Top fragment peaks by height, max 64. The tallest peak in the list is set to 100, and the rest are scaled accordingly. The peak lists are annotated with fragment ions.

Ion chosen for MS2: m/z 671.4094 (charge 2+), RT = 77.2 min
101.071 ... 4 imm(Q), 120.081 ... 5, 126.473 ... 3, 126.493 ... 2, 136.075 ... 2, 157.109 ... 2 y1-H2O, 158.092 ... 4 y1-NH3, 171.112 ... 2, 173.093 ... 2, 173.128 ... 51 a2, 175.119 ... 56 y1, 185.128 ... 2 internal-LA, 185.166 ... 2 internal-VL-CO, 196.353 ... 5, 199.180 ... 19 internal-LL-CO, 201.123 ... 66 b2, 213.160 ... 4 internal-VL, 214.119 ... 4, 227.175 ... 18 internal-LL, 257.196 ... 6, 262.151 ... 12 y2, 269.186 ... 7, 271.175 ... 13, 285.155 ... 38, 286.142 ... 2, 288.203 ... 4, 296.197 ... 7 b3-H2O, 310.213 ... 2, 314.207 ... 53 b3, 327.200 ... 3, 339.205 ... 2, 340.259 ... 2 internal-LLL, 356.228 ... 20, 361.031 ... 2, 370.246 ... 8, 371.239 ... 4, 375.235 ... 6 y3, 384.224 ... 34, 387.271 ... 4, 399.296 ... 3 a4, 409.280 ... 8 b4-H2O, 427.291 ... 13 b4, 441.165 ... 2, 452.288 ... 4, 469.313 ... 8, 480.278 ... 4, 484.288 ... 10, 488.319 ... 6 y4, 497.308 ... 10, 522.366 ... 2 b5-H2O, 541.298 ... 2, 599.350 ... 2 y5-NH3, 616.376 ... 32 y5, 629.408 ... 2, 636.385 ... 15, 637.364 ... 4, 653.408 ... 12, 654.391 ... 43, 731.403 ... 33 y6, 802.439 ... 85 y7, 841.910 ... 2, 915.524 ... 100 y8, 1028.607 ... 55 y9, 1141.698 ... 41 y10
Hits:
1. TVLLLADQLISR [0.99]
Modified residues: none
Formula: C60H108N16O18
Precursor error: +1.1 ppm
Intensity explained: 70%
Neutral mass: 1340.804 Da
Order not fixed by the main ion series: T1-V2

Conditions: Derived from Sordaria macrospora. Recorded for this sample: strain: R19027 (wild type); genotype: wild type; genome: PRJNA391581; material: mycelium; time: 7 days; medium: BMM liquid medium; method: trypsin digestion, pH 8. Digest: trypsin.